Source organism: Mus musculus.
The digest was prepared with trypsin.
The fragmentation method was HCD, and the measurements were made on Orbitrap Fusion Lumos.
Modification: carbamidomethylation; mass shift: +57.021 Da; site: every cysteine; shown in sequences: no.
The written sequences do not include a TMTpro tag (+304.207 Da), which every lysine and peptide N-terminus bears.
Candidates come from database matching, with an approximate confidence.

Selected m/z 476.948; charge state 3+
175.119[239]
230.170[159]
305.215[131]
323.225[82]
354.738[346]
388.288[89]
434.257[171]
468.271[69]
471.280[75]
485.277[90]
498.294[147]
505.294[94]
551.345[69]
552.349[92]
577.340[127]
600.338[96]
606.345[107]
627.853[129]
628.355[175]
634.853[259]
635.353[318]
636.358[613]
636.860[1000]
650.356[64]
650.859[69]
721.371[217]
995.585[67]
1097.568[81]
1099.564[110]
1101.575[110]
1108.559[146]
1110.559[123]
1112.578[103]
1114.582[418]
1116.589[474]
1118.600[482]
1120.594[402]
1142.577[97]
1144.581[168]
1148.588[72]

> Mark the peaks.
175.119 y1, 305.215 intact tag, 354.738 y3^2, 434.257 b1, 498.294 y6^2, 505.294 b2, 577.340 b5^2, 606.345 b3, 721.371 b4, 995.585 y6

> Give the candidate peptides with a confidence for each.
  EATDKTR - 0.99

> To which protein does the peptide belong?
Laminin subunit alpha-2 (Lama2, Q60675), residues 1788 to 1794.

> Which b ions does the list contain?
b1, b2, b3, b4 and b5.

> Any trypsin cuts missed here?
1, C-terminal to K5.